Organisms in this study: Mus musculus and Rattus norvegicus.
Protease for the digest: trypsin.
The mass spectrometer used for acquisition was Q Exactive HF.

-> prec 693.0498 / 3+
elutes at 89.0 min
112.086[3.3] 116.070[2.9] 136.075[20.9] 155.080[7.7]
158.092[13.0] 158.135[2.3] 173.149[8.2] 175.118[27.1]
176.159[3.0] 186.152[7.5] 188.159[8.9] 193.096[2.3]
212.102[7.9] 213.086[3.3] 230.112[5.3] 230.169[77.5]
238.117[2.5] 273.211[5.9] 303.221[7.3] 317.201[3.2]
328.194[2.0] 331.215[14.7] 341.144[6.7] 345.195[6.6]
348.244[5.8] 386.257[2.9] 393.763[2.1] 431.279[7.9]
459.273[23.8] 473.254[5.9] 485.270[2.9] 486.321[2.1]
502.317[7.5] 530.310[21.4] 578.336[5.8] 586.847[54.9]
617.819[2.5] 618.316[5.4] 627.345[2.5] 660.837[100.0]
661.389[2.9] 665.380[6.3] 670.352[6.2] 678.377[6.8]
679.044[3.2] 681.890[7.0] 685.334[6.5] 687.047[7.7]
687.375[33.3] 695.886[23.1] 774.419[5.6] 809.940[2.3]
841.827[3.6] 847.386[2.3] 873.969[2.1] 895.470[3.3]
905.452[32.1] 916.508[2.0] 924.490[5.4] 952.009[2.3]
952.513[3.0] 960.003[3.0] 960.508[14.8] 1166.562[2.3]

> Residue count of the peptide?
Residue count: 15.

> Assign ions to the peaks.
y1 +R 175.118, y7 687.375, y9++ +QK(+229.16) 586.847, y12++ +YPD 774.419, y13++ +A 809.940, y14++ +Q 873.969, b1 +(+229.16)-T 331.215, b2 +Q 459.273, b3 +A 530.310, b6 +YPD 905.452, b8++ +QK(+229.16) 695.886, b13++ 895.470, b14++ +L 952.009, y1-NH3 158.092, y3-NH3 328.194, y7-NH3 670.352, y9-NH3++ 578.336, a1 303.221, a2 431.279, a3 502.317, precursor-H2O+++ 687.047, internal PG 155.080, internal PD 213.086, internal PDQ 341.144, internal QK(+229.16) 486.321, immonium R-NH3 112.086, immonium Y 136.075, intact tag 230.169, b14++ M+1 952.513

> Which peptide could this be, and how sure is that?
1) (+229.16)-TQAYPDQK(+229.16)PGTSGLR, probability 0.99